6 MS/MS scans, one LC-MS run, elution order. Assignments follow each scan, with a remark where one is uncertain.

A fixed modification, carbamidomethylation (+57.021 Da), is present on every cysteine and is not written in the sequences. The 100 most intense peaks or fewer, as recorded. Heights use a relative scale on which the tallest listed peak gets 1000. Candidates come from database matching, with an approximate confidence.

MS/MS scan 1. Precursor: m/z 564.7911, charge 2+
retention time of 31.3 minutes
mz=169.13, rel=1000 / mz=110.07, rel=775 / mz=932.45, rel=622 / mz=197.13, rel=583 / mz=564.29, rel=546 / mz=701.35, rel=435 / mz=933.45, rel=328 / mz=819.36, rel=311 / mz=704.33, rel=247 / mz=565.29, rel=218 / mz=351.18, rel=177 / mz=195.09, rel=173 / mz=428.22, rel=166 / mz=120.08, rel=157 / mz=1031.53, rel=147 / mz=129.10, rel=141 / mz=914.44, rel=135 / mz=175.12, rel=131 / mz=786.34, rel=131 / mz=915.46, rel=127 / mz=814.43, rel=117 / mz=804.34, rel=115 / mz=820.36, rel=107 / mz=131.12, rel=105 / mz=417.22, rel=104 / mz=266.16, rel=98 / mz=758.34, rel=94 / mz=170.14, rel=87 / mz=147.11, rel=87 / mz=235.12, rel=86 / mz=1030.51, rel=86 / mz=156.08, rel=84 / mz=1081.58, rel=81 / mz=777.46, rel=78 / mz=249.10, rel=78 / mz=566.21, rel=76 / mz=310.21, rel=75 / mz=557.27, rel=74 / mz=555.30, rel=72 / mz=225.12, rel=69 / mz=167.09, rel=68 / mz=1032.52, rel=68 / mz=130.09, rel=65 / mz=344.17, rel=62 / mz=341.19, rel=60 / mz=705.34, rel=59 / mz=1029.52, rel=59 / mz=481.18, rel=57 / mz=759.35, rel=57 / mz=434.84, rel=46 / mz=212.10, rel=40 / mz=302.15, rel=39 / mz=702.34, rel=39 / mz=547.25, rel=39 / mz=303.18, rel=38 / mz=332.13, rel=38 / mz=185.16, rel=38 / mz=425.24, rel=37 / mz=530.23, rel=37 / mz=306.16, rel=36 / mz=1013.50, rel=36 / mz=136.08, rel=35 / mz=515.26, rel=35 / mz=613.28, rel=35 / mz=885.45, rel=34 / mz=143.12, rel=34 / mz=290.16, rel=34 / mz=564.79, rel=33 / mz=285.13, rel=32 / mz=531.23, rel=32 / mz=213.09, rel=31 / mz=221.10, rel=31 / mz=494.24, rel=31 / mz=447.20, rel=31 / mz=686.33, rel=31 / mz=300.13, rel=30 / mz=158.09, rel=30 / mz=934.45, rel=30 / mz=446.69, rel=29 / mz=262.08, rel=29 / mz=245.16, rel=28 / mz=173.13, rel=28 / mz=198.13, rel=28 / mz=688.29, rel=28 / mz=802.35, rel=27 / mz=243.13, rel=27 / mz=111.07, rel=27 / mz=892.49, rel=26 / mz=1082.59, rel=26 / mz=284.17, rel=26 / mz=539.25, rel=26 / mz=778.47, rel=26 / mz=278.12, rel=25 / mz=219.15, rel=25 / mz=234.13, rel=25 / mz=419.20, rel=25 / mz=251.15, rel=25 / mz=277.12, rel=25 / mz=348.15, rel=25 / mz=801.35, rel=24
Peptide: PVLDFESGHK [fairly high, 90%]
Matched intensity: 61%
Cleavages seen: 9 of 9
Organism: Homo sapiens
Ions assigned:
* 147.11 = y1
* 284.17 = y2
* 341.19 = y3
* 428.22 = y4
* 557.27 = y5
* 704.33 = y6
* 819.36 = y7
* 932.45 = y8
* 1031.53 = y9
* 197.13 = b2
* 310.21 = b3
* 425.24 = b4
* 701.35 = b6
* 129.10 = y1-H2O
* 130.09 = y1-NH3
* 266.16 = y2-H2O
* 539.25 = y5-H2O
* 686.33 = y6-H2O
* 801.35 = y7-H2O
* 914.44 = y8-H2O
* 1013.50 = y9-H2O
* 169.13 = a2
* 564.79 = precursor++
* 167.09 = internal-GH-CO
* 195.09 = internal-GH
* 277.12 = internal-FE
* 110.07 = imm H
* 120.08 = imm F
* 111.07 = imm H iso1
* 170.14 = a2 iso1
* 198.13 = b2 iso1
* 702.34 = b6 iso1
* 705.34 = y6 iso1
* 820.36 = y7 iso1
* 933.45 = y8 iso1
* 934.45 = y8 iso2

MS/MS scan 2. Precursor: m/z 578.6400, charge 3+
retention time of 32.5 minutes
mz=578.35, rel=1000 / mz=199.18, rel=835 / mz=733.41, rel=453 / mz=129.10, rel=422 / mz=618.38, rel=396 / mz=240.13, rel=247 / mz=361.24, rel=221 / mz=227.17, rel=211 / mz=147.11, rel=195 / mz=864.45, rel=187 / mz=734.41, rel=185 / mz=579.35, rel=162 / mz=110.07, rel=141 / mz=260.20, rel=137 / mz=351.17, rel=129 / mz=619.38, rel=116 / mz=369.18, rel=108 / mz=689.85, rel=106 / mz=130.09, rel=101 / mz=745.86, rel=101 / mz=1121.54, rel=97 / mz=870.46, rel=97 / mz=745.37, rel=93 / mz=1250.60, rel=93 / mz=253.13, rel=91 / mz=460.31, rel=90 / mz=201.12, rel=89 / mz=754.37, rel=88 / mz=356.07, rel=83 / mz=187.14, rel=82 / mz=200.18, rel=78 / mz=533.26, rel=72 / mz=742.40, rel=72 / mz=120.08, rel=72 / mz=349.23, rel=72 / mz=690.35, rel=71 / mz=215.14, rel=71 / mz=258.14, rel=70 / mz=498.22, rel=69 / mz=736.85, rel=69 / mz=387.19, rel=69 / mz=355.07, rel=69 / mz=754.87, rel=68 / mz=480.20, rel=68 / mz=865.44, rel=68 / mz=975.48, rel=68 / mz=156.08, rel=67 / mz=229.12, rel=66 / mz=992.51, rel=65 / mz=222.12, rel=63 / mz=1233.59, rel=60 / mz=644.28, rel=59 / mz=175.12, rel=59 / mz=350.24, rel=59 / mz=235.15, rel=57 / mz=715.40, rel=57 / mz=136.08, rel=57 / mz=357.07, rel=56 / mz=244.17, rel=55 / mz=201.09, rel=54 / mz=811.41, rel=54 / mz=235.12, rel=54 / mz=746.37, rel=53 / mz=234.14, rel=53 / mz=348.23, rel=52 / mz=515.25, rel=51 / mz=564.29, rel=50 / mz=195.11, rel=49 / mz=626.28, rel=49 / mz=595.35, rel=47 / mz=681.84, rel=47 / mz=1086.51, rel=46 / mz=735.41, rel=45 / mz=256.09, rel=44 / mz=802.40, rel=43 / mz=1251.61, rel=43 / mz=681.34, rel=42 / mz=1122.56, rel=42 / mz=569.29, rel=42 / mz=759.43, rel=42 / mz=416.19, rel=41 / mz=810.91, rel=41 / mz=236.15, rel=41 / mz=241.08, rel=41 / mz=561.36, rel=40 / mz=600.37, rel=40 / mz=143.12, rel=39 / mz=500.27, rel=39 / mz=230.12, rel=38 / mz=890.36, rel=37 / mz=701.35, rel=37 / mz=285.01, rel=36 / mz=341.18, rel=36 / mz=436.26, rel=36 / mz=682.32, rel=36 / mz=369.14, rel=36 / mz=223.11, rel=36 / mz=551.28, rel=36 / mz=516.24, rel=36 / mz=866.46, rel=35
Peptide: LLEKEEQMDGTVTLK [fairly high, 90%]
Matched intensity: 60%
Cleavages seen: 14 of 14
Organism: Homo sapiens
Ions assigned:
* 147.11 = y1
* 260.20 = y2
* 361.24 = y3
* 460.31 = y4
* 561.36 = y5
* 618.38 = y6
* 733.41 = y7
* 864.45 = y8
* 992.51 = y9
* 1121.54 = y10
* 1250.60 = y11
* 689.85 = y12++
* 754.37 = y13++
* 810.91 = y14++
* 227.17 = b2
* 742.40 = b6
* 870.46 = b7
* 129.10 = y1-H2O
* 130.09 = y1-NH3
* 600.37 = y6-H2O
* 715.40 = y7-H2O
* 975.48 = y9-NH3
* 681.34 = y12-NH3++
* 745.37 = y13-H2O++
* 802.40 = y14-NH3++
* 234.14 = b4-NH3++
* 595.35 = b5-H2O
* 199.18 = a2
* 187.14 = internal-TL-CO
* 201.12 = internal-TV
* 215.14 = internal-TL
* 240.13 = internal-EK-H2O
* 258.14 = internal-EK
* 369.18 = internal-EKE-H2O
* 387.19 = internal-EKE
* 500.27 = internal-LEKE
* 200.18 = a2 iso1
* 619.38 = y6 iso1
* 681.84 = y12-NH3++ iso1
* 690.35 = y12++ iso1
* 734.41 = y7 iso1
* 735.41 = y7 iso2
* 745.86 = y13-H2O++ iso1
* 746.37 = y13-H2O++ iso2
* 754.87 = y13++ iso1
* 811.41 = y14++ iso1
* 1251.61 = y11 iso1

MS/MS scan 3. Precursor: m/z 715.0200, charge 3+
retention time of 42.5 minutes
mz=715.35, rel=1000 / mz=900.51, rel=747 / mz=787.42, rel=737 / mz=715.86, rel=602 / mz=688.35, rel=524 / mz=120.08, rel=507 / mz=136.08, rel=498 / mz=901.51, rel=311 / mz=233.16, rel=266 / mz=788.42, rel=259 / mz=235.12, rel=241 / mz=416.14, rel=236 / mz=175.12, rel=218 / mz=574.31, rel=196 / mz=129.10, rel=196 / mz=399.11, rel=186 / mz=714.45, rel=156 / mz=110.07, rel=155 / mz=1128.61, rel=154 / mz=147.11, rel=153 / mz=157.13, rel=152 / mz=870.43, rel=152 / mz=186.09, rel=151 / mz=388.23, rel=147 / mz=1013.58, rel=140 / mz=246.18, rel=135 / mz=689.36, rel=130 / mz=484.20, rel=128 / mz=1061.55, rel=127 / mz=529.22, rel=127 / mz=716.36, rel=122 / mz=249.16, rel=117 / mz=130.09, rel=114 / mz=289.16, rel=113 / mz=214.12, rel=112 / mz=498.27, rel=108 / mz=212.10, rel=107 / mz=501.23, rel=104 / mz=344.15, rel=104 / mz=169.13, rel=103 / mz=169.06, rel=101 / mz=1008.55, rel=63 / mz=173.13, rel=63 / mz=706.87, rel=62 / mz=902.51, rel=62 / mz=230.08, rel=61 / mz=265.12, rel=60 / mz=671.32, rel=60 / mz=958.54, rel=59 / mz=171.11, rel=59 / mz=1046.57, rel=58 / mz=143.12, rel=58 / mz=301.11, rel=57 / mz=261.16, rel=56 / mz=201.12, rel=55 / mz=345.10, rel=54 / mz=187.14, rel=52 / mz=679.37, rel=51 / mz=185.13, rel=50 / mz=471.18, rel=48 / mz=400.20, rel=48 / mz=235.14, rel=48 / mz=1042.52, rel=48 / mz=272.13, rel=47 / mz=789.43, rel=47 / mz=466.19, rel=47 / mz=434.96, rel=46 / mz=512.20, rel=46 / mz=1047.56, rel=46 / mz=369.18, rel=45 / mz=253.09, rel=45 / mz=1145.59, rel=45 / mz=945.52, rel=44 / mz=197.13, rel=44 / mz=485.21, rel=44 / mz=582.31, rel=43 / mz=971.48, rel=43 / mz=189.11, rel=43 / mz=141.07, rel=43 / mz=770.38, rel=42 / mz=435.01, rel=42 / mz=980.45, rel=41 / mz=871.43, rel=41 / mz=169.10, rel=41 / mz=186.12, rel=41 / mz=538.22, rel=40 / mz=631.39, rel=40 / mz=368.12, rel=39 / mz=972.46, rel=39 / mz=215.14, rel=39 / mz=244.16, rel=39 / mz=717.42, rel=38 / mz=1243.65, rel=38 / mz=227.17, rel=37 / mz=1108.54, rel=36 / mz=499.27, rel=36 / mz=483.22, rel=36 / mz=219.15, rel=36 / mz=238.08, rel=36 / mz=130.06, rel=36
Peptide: DLGDGQKANDDIIVNWVNR with an M+1 precursor [low, 60%]; alternatively DLGDGQKAN[Deamidated]DDIIVNWVNR [very low, 15%]; alternatively DLGDGQ[Deamidated]KANDDIIVNWVNR [very low, 15%]
Organism: Homo sapiens
Ions assigned (top candidate):
* 175.12 = y1
* 289.16 = y2
* 388.23 = y3
* 574.31 = y4
* 688.35 = y5
* 787.42 = y6
* 900.51 = y7
* 1013.58 = y8
* 1128.61 = y9
* 1243.65 = y10
* 272.13 = y2-NH3
* 671.32 = y5-NH3
* 201.12 = a2
* 230.08 = internal-GDG
* 301.11 = internal-DGQ
* 344.15 = internal-DDI
* 345.10 = internal-NDD
* 400.20 = internal-VNW
* 416.14 = internal-ANDD
* 499.27 = internal-VNWV
* 689.36 = y5 iso1
* 788.42 = y6 iso1
* 789.43 = y6 iso2
* 901.51 = y7 iso1
* 902.51 = y7 iso2

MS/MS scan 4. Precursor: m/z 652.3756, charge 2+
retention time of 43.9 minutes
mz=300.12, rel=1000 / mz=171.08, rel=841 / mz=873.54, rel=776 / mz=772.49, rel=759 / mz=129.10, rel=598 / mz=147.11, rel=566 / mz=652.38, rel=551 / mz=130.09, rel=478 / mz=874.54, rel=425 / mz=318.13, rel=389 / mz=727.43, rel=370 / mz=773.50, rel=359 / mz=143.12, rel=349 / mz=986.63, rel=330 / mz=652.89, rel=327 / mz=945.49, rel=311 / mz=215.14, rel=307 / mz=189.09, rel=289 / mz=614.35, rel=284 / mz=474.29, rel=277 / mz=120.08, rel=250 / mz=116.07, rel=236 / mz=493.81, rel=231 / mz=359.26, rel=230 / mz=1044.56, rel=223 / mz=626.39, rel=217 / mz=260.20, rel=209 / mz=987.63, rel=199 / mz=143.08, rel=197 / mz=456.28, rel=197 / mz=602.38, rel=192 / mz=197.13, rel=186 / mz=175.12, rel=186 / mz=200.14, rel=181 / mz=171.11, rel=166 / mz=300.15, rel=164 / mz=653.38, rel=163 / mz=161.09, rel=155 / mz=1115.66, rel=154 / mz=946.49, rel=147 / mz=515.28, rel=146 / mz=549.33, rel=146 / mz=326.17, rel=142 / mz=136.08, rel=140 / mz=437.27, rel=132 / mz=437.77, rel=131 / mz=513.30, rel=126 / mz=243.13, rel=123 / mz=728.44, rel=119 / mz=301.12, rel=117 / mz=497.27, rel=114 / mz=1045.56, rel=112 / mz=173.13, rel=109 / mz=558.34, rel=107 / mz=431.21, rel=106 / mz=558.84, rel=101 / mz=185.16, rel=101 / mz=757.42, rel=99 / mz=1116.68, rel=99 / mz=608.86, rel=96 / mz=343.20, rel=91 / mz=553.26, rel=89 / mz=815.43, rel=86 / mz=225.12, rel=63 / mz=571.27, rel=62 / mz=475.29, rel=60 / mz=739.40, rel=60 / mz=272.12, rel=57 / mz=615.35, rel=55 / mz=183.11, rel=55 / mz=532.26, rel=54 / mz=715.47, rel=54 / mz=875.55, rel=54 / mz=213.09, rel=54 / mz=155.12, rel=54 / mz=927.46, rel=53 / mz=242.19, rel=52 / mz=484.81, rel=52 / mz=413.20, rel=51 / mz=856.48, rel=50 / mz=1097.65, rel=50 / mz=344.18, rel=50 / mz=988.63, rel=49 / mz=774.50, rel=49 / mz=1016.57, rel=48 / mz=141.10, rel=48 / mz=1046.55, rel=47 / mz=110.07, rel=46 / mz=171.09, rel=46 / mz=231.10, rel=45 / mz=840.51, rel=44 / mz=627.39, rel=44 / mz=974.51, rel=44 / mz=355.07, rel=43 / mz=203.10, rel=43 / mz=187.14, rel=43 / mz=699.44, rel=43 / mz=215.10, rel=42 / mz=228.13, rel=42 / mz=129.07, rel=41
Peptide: STELTGLKDVIK [high, 99%]
Matched intensity: 74%
Cleavages seen: 11 of 11
Organism: Homo sapiens
Ions assigned:
* 147.11 = y1
* 260.20 = y2
* 359.26 = y3
* 474.29 = y4
* 602.38 = y5
* 715.47 = y6
* 772.49 = y7
* 873.54 = y8
* 437.27 = y8++
* 986.63 = y9
* 493.81 = y9++
* 1115.66 = y10
* 558.34 = y10++
* 608.86 = y11++
* 189.09 = b2
* 318.13 = b3
* 431.21 = b4
* 532.26 = b5
* 945.49 = b9
* 1044.56 = b10
* 129.10 = y1-H2O
* 130.09 = y1-NH3
* 242.19 = y2-H2O
* 456.28 = y4-H2O
* 484.81 = y9-H2O++
* 1097.65 = y10-H2O
* 549.33 = y10-H2O++
* 171.08 = b2-H2O
* 300.12 = b3-H2O
* 413.20 = b4-H2O
* 571.27 = b6-H2O
* 161.09 = a2
* 652.38 = precursor++
* 143.12 = internal-GL-CO
* 171.11 = internal-GL
* 187.14 = internal-LT-CO
* 197.13 = internal-LT-H2O
* 203.10 = internal-TE-CO
* 213.09 = internal-TE-H2O
* 215.10 = internal-DV
* 215.14 = internal-LT
* 225.12 = internal-EL-H2O
* 231.10 = internal-TE
* 243.13 = internal-EL
* 326.17 = internal-TEL-H2O
* 343.20 = internal-KDV
* 344.18 = internal-TEL
* 301.12 = b3-H2O iso1
* 437.77 = y8++ iso1
* 475.29 = y4 iso1
* 558.84 = y10++ iso1
* 773.50 = y7 iso1
* 774.50 = y7 iso2
* 874.54 = y8 iso1
* 875.55 = y8 iso2
* 946.49 = b9 iso1
* 987.63 = y9 iso1
* 988.63 = y9 iso2
* 1045.56 = b10 iso1

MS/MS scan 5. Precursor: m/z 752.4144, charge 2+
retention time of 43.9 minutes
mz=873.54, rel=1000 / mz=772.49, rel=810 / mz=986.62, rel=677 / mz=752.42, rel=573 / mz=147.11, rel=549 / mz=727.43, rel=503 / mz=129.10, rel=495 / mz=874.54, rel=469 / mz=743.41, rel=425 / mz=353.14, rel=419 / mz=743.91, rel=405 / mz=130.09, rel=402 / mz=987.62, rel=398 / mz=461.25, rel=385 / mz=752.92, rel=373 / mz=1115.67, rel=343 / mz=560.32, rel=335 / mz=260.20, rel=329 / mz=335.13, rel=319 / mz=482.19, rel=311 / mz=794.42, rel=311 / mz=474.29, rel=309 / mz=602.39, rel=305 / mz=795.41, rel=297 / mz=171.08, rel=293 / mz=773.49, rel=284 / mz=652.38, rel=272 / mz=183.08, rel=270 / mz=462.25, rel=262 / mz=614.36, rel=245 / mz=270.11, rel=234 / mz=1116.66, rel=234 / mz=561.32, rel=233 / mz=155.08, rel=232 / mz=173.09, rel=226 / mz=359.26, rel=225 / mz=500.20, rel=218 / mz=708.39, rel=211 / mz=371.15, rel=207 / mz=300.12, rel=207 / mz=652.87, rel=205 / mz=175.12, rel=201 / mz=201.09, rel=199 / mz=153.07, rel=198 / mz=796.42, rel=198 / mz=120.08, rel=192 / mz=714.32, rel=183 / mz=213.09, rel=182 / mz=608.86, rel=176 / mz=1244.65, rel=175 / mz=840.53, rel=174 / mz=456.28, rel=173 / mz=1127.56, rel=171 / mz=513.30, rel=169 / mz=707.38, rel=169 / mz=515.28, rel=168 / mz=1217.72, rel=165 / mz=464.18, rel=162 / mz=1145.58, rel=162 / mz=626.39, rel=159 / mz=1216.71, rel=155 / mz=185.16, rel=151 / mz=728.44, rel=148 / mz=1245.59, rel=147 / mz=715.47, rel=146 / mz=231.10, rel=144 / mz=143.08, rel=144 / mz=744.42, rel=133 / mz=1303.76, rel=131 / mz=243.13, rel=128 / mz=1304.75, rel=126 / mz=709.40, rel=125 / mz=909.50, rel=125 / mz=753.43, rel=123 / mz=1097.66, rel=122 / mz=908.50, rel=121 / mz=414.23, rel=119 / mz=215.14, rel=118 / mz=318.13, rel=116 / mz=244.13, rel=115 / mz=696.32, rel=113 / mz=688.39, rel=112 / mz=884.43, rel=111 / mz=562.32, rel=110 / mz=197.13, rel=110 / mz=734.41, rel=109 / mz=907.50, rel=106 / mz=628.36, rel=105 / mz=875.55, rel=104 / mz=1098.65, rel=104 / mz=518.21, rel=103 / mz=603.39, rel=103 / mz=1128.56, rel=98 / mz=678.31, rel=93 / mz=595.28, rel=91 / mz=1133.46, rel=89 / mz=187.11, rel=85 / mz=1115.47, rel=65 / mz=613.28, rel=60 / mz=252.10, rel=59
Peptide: EASTELTGLKDVIK [high, 99%]
Matched intensity: 62%
Cleavages seen: 12 of 13
Organism: Homo sapiens
Ions assigned:
* 147.11 = y1
* 260.20 = y2
* 359.26 = y3
* 474.29 = y4
* 602.39 = y5
* 715.47 = y6
* 772.49 = y7
* 873.54 = y8
* 986.62 = y9
* 1115.67 = y10
* 1216.71 = y11
* 608.86 = y11++
* 1303.76 = y12
* 652.38 = y12++
* 201.09 = b2
* 518.21 = b5
* 1145.58 = b11
* 1244.65 = b12
* 129.10 = y1-H2O
* 130.09 = y1-NH3
* 456.28 = y4-H2O
* 1097.66 = y10-H2O
* 183.08 = b2-H2O
* 270.11 = b3-H2O
* 371.15 = b4-H2O
* 500.20 = b5-H2O
* 613.28 = b6-H2O
* 714.32 = b7-H2O
* 884.43 = b9-H2O
* 1127.56 = b11-H2O
* 173.09 = a2
* 743.41 = precursor-H2O++
* 752.42 = precursor++
* 197.13 = internal-LT-H2O
* 213.09 = internal-TE-H2O
* 215.14 = internal-LT
* 231.10 = internal-TE
* 243.13 = internal-EL
* 244.13 = internal-KD
* 300.12 = internal-STE-H2O
* 318.13 = internal-STE
* 414.23 = internal-GLKD
* 603.39 = y5 iso1
* 652.87 = y12++ iso1
* 743.91 = precursor-H2O++ iso1
* 744.42 = precursor-H2O++ iso2
* 752.92 = precursor++ iso1
* 773.49 = y7 iso1
* 874.54 = y8 iso1
* 875.55 = y8 iso2
* 987.62 = y9 iso1
* 1128.56 = b11-H2O iso1
* 1217.72 = y11 iso1
* 1304.75 = y12 iso1

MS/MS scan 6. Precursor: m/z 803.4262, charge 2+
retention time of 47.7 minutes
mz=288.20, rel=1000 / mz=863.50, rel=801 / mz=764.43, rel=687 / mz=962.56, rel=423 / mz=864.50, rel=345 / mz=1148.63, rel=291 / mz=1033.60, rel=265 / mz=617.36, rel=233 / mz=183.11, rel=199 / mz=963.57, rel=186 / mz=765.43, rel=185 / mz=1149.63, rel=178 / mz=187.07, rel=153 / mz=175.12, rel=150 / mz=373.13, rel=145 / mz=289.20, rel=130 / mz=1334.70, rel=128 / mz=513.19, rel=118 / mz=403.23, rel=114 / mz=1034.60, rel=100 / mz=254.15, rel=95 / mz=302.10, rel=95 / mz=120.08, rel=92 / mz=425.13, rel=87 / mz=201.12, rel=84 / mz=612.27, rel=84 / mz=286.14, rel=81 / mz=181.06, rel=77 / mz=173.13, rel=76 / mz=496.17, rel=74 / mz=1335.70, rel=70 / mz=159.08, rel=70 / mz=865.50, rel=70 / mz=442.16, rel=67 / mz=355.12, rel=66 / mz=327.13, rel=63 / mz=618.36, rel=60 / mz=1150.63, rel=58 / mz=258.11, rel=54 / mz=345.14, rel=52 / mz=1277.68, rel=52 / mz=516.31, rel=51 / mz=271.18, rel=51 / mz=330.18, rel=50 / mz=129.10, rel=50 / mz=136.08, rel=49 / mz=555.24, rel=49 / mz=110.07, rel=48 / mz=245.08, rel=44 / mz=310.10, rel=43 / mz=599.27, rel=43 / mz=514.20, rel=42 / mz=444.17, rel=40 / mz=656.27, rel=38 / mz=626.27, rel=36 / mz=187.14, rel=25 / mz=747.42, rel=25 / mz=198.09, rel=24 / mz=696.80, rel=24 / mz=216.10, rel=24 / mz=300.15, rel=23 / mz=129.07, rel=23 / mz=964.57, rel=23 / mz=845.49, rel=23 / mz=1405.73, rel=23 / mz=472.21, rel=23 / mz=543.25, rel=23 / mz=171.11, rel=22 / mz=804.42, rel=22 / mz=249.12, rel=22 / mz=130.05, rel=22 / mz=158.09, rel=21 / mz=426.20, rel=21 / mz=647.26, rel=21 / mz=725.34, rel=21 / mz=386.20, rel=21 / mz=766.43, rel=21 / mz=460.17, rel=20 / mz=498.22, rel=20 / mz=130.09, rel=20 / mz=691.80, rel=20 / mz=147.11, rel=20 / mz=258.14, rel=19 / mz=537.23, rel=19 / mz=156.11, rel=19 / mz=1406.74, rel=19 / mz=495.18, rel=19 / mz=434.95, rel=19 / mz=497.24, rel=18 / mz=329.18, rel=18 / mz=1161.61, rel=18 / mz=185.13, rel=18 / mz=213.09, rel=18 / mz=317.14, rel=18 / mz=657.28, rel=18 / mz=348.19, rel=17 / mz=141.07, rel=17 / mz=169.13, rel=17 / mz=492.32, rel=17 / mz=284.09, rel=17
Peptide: LSAGEDAVVFTIDLR [high, 99%]
Matched intensity: 80%
Cleavages seen: 13 of 14
Organism: Homo sapiens
Ions assigned:
* 175.12 = y1
* 288.20 = y2
* 403.23 = y3
* 516.31 = y4
* 617.36 = y5
* 764.43 = y6
* 863.50 = y7
* 962.56 = y8
* 1033.60 = y9
* 1148.63 = y10
* 1277.68 = y11
* 1334.70 = y12
* 1405.73 = y13
* 201.12 = b2
* 329.18 = b4
* 158.09 = y1-NH3
* 271.18 = y2-NH3
* 386.20 = y3-NH3
* 183.11 = b2-H2O
* 254.15 = b3-H2O
* 555.24 = b6-H2O
* 626.27 = b7-H2O
* 725.34 = b8-H2O
* 173.13 = a2
* 129.07 = internal-AG
* 141.07 = internal-SA-H2O
* 159.08 = internal-SA
* 171.11 = internal-AV
* 187.07 = internal-GE
* 198.09 = internal-SAG-H2O
* 216.10 = internal-SAG
* 245.08 = internal-ED
* 249.12 = internal-FT
* 258.11 = internal-AGE
* 284.09 = internal-GED-H2O
* 286.14 = internal-DAV
* 302.10 = internal-GED
* 345.14 = internal-SAGE
* 348.19 = internal-VFT
* 373.13 = internal-AGED
* 120.08 = imm F
* 289.20 = y2 iso1
* 618.36 = y5 iso1
* 765.43 = y6 iso1
* 864.50 = y7 iso1
* 865.50 = y7 iso2
* 963.57 = y8 iso1
* 964.57 = y8 iso2
* 1149.63 = y10 iso1
* 1150.63 = y10 iso2
* 1335.70 = y12 iso1
* 1406.74 = y13 iso1

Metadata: The sample originates from Homo sapiens. For these spectra the fragmentation method was HCD.